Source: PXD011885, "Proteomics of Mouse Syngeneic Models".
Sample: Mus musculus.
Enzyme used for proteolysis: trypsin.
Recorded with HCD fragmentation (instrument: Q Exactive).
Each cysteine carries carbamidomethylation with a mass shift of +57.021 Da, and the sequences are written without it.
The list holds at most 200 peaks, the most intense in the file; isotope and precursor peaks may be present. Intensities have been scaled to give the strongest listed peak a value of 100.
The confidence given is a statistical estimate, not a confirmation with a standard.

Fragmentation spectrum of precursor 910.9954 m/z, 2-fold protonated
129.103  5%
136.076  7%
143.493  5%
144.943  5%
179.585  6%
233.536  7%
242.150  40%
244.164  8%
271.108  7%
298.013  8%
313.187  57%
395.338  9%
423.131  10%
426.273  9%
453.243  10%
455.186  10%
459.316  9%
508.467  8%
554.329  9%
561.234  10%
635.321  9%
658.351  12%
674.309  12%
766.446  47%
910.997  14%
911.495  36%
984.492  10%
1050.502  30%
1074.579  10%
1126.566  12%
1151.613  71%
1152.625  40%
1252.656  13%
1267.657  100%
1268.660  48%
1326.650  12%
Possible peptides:
- LQALQPAAMMPPVSAAPK | 90%
Elemental formula: C81H137N21O22S2 | Calculated monoisotopic mass: 1819.9688 Da | Backbone bonds with an ion: 6 of 17 | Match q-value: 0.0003 | Protein match: Disintegrin and metalloproteinase domain-containing protein 17 (Adam17, Q3UNK7) | Organism: Mus musculus | Neutral mass: 1819.976 Da
Annotated peaks: 1267.657 (y13); 313.187 (b3); 1268.660 (y13 M+1); 766.446 (y8); 242.150 (b2); 910.997 (parent²⁺); 554.329 (b5); 426.273 (b4); 244.164 (y2); 129.103 (y1-H2O)